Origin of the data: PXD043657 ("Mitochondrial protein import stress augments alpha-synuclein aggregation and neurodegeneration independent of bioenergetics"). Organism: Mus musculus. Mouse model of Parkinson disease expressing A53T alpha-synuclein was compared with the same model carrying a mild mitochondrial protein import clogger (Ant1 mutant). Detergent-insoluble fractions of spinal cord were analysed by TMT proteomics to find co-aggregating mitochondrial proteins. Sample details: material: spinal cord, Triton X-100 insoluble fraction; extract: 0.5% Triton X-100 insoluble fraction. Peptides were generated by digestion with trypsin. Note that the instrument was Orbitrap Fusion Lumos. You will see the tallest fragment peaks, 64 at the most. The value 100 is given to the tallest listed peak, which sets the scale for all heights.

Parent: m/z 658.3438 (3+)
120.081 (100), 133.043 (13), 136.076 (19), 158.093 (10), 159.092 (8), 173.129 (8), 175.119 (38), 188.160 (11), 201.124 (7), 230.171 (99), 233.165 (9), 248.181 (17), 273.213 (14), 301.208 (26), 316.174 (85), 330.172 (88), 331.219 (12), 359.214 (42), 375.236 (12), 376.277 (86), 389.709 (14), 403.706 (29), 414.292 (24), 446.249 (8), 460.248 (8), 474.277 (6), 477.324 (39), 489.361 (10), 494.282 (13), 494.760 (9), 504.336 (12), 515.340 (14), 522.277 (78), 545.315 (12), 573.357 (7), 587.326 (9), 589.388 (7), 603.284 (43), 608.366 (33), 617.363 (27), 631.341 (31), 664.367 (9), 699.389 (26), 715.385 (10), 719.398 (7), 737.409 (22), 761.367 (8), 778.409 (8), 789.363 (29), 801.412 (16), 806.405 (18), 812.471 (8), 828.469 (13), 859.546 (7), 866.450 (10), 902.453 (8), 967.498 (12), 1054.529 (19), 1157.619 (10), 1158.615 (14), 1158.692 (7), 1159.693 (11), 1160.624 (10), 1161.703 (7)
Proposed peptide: [+229.1629]-EYHFISTEEMTK[+229.1629]
Confidence in the match: high, 99%
Modified residues: a TMT 6/10/11-plex tag on the N-terminus and a TMT 6/10/11-plex tag on K12 | Elemental formula: C83[13C]8H139N17[15N]2O27S | Calculated mass: 1972.0018 Da | Mass error: +4.0 ppm | Intensity explained: 56% | Protein: 55 kDa erythrocyte membrane protein (Mpp1, P70290) | Position in protein: 330-341 | Organism: Mus musculus | Observed mass: 1972.010 Da | Residues the ladder does not order: none
Matched peaks: {"y1 +K[+229.1629]": 376.277, "y2 +T": 477.324, "y3 +M": 608.366, "y4 +E": 737.409, "y5 +E": 866.450, "y6 +T": 967.498, "y7 +S": 1054.529, "b1 +[+229.1629]-E": 359.214, "b2 +Y": 522.277, "b3(2+) +H": 330.172, "b4 +F": 806.405, "b4(2+)": 403.706, "b5(2+) +I": 460.248, "y4-18": 719.398, "b6-18(2+)": 494.760, "a1": 331.219, "a2": 494.282, "a3": 631.341, "a4": 778.409, "int IS-28": 173.129, "int IS": 201.124, "immonium F": 120.081, "immonium Y": 136.076, "tag ion": 230.171}
Probable second peptide in the scan: [+229.1629]-EVEQLIK[+229.1629]/2 at m/z 658.92, with y2 489.361, b3 587.326, b4 715.385, b5 828.469, y5 859.546